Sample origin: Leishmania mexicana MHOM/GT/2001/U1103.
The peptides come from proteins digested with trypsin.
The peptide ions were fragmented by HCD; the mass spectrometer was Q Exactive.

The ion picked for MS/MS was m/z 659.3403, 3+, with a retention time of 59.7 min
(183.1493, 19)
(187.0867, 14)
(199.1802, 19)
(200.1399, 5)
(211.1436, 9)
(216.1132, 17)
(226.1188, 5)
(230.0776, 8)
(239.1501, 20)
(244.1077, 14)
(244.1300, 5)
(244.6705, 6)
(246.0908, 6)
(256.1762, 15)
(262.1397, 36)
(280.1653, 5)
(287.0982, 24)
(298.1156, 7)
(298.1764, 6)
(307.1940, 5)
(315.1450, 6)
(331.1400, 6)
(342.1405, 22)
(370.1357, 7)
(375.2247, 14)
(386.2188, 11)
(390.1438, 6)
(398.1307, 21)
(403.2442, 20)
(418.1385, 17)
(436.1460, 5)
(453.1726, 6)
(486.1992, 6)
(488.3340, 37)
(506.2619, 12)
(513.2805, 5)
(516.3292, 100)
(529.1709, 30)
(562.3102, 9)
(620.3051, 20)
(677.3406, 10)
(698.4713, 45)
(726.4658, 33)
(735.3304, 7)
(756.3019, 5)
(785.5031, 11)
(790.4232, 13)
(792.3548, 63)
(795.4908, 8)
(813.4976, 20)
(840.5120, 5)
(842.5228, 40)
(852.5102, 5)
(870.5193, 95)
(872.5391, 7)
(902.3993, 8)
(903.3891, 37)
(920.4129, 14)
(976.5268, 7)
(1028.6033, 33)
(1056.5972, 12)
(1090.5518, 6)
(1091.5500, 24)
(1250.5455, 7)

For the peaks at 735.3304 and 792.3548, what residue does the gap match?
The gap amounts to 57.0244; the matching residue is glycine (G) at residue mass 57.0215.

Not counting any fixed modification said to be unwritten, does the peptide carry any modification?
Negative.

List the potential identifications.
VRFIPISGWQGDNMIDK (almost certain)

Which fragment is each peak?
int IP-CO = 183.1493 | int IP = 211.1436 | int GW-CO = 216.1132 | int DN = 230.0776 | b2-NH3 = 239.1501 | int GW = 244.1077 | y2-H2O = 244.1300 | int NM = 246.0908 | b2 = 256.1762 | y2 = 262.1397 | int PIS-H2O = 280.1653 | int GDN = 287.0982 | int PIS = 298.1764 | b5++ = 307.1940 | int WQ = 315.1450 | int SGW = 331.1400 | y3 = 375.2247 | b3-NH3 = 386.2188 | b3 = 403.2442 | int GDNM = 418.1385 | a4 = 488.3340 | y4 = 506.2619 | b4 = 516.3292 | y5 = 620.3051 | a6 = 698.4713 | b6 = 726.4658 | y6 = 735.3304 | a7 = 785.5031 | y7 = 792.3548 | b7-H2O = 795.4908 | b7 = 813.4976 | a8 = 842.5228 | b8-H2O = 852.5102 | b8 = 870.5193 | y8-H2O = 902.3993 | y8-NH3 = 903.3891 | y8 = 920.4129 | a9 = 1028.6033 | b9 = 1056.5972 | y11 = 1250.5455